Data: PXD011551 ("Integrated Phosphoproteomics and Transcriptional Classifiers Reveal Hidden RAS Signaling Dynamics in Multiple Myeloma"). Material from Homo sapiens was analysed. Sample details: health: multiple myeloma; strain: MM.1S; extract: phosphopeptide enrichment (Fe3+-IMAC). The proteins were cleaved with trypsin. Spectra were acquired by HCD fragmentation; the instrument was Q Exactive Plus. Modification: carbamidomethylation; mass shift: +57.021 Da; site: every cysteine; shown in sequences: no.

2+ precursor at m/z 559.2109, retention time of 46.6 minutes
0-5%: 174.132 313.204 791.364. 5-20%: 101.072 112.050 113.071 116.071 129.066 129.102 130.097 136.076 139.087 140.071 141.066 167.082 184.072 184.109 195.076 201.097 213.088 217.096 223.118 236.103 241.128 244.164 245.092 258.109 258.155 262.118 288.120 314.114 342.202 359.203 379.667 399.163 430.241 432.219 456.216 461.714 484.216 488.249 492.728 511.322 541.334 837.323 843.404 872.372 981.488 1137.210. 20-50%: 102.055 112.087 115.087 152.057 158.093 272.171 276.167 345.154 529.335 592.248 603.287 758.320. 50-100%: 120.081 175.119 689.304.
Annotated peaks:
- y1 +R, 175.119
- y3 +QE, 432.219
- y4 +C, 592.248
- y5 +P, 689.304
- y5^2, 345.154
- b2 +FN, 262.118
- y1-17, 158.093
- y6-98, 758.320
- y6-98^2, 379.667
- y7-98, 872.372
- b2-17, 245.092
- immonium Q, 101.072
- immonium E, 102.055
- immonium R-17, 112.087
- immonium F, 120.081
Rank 1: FNS(ph)PCQER
Confidence: firm
Lower-ranked matches: nothing close
Modifications: phosphorylation on S3 | Matched intensity: 46% | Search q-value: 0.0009 | Source protein: Inactive histone-lysine N-methyltransferase 2E (KMT2E, Q8IZD2) | Observed mass: 1116.407 Da